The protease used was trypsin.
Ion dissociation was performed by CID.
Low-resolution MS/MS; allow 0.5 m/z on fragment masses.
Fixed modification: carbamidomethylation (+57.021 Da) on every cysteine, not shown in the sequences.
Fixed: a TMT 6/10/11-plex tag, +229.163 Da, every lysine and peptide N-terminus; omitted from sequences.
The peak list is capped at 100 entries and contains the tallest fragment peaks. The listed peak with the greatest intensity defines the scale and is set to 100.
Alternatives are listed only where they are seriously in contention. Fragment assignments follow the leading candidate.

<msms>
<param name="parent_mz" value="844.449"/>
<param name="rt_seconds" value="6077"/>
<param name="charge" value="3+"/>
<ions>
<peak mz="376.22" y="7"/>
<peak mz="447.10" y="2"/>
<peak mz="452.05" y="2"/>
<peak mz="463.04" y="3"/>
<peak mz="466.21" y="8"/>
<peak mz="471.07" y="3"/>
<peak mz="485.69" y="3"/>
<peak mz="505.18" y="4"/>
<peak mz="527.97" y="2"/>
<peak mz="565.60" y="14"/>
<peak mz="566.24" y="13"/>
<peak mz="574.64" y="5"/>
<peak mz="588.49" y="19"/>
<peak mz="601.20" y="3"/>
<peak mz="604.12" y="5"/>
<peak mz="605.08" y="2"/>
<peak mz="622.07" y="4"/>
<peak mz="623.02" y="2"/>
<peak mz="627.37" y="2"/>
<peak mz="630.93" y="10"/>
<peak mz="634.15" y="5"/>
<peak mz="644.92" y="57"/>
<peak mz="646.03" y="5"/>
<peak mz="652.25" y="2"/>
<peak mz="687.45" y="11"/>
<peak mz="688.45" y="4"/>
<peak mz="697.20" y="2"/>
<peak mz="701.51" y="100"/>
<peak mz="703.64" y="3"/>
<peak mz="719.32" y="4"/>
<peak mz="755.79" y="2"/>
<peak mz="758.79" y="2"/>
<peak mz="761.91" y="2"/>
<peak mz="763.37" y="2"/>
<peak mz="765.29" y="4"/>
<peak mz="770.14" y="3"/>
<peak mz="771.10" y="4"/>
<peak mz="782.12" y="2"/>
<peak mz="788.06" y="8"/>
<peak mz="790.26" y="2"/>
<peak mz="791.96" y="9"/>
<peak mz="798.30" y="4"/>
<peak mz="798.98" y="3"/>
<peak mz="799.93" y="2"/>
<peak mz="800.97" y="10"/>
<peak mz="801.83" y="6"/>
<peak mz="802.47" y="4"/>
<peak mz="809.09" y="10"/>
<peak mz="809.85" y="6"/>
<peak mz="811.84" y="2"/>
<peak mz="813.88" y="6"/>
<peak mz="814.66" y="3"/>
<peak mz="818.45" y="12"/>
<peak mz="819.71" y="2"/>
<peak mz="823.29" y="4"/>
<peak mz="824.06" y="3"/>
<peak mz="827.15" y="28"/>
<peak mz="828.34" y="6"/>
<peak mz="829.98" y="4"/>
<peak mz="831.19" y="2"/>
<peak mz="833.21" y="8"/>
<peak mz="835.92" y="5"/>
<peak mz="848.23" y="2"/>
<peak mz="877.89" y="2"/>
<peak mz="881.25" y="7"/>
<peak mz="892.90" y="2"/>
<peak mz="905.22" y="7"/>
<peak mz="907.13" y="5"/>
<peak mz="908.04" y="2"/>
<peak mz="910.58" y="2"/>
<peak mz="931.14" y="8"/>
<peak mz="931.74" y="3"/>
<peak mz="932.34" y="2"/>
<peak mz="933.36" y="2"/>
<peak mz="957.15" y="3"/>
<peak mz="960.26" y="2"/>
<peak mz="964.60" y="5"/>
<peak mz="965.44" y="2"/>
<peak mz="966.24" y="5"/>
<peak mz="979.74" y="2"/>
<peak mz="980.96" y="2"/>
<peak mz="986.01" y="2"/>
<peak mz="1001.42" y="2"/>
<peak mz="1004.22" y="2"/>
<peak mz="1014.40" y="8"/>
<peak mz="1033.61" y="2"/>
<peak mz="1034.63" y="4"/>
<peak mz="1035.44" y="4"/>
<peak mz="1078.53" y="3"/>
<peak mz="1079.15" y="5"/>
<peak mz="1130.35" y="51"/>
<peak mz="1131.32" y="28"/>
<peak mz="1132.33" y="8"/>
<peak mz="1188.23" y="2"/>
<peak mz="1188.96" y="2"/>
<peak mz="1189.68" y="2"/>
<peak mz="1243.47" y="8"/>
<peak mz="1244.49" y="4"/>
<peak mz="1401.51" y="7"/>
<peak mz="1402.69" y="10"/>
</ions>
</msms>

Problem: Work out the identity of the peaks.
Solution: 376.22 = y1 | 505.18 = y2 | 604.12 = y3 | 719.32 = y4 | 905.22 = y6 | 1130.35 = y8 | 565.60 = y8^2 | 1243.47 = y9 | 800.97 = y12^2 | 634.15 = b4 | 466.21 = b6^2 | 588.49 = b8^2 | 644.92 = b9^2 | 1401.51 = b10 | 701.51 = b10^2 | 813.88 = b12^2 | 1078.53 = b17^2 | 791.96 = y12-H2O^2 | 833.21 = b13-H2O^2 | 605.08 = y3 iso1 | 1131.32 = y8 iso1 | 1244.49 = y9 iso1

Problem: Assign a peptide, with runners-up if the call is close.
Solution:
1. AVFSHCPFLLPQGEDVEK (0.99)

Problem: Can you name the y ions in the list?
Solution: y1, y2, y3, y4, y6, y8, y9 and y12.